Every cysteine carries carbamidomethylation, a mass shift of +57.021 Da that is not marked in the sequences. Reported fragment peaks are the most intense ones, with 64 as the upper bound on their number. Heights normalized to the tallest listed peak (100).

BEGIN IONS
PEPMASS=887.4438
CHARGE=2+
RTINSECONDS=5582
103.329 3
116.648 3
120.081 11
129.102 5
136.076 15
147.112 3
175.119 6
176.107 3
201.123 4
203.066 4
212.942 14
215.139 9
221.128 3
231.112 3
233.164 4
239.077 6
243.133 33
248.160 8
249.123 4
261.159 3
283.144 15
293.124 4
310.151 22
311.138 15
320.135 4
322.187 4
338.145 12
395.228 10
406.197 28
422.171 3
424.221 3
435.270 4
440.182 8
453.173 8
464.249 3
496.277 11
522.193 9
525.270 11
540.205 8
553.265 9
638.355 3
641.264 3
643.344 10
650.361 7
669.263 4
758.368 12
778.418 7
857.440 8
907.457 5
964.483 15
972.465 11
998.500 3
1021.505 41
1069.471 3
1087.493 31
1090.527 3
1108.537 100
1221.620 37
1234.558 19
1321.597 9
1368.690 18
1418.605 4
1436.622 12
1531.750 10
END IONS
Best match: LEYFISGGEQSQLFR - 99%
Modifications: none | Chemical formula: C81H120N20O25 | Matched intensity: 62% | Bond coverage: 12 of 14 | From protein: Protocadherin fat-like protein (M1SUQ8) | Residues: 1235-1249 | Organism: Stylophora pistillata | Precursor neutral mass: 1772.873 Da
Interpreted peaks: imm. F (120.081) | imm. Y (136.076) | y(1) (175.119) | internal IS (201.123) | a(2) (215.139) | internal FI-CO (233.164) | b(2) (243.133) | internal FI (261.159) | internal YF-CO (283.144) | internal YF (311.138) | y(2) (322.187) | b(3) (406.197) | internal EYF-H2O (422.171) | internal YFI (424.221) | y(3) (435.270) | internal EYF (440.182) | a(4) (525.270) | b(4) (553.265) | y(5) (650.361) | y(6) (778.418) | y(7) (907.457) | y(8) (964.483) | y(9) (1021.505) | y(10)-H2O (1090.527) | y(10) (1108.537) | y(11) (1221.620) | b(12)-H2O (1321.597) | y(12) (1368.690) | y(13) (1531.750)

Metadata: The sample derives from Stylophora pistillata. Conditions of this sample: material: skeleton (cleaned skeletal powder); treatment: BS3 cross-linking; extract: EDTA-soluble skeletal organic matrix. The peptides result from digestion with trypsin. Mass spectrometer used: Q Exactive HF.